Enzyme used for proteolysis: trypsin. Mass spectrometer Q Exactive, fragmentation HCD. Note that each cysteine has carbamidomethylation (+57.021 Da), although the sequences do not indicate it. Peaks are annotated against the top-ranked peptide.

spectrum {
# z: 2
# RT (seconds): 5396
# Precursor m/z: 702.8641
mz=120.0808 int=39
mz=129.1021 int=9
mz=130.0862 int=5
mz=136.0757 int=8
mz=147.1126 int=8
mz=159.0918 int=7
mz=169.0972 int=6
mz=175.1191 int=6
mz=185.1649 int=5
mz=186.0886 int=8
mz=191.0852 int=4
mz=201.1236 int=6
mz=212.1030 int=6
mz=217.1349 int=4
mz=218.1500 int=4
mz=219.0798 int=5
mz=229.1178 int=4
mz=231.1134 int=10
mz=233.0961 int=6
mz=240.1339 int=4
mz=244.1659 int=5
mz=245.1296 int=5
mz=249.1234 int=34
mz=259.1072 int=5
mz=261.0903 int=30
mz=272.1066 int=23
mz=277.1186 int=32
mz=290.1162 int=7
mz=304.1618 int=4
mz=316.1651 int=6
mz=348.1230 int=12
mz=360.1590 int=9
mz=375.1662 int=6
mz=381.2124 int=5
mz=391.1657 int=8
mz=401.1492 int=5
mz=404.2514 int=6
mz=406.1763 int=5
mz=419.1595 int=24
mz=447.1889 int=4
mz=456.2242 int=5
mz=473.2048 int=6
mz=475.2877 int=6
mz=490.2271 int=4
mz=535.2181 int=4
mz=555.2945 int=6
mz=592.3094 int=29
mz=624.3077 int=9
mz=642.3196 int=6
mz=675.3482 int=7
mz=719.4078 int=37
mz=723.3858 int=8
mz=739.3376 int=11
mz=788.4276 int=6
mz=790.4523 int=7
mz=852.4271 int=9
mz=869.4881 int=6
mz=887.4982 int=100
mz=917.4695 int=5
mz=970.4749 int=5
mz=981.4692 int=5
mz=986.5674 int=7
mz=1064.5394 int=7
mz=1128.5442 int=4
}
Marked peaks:
147.1126 y1
404.2514 y4
475.2877 y5
719.4078 y7
790.4523 y8
887.4982 y9
986.5674 y10
290.1162 b3
419.1595 b4
129.1021 y1-H2O
130.0862 y1-NH3
869.4881 y9-H2O
272.1066 b3-H2O
401.1492 b4-H2O
391.1657 a4
169.0972 int. PA
191.0852 int. SM-CO
201.1236 int. TV
217.1349 int. PF-CO
219.0798 int. SM
229.1178 int. EV
233.0961 int. ME-CO
245.1296 int. PF
261.0903 int. ME
316.1651 int. APF
348.1230 int. SME
360.1590 int. MEV
447.1889 int. SMEV
120.0808 F immonium
Proposed peptide: ASMEVPAPFAGTVK (99%)
Modifications: none; Calculated monoisotopic mass: 1403.7119 Da; Share of listed intensity explained: 58%; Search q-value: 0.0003; Order taken from the database: A1-M3, P8-F9, G11-V13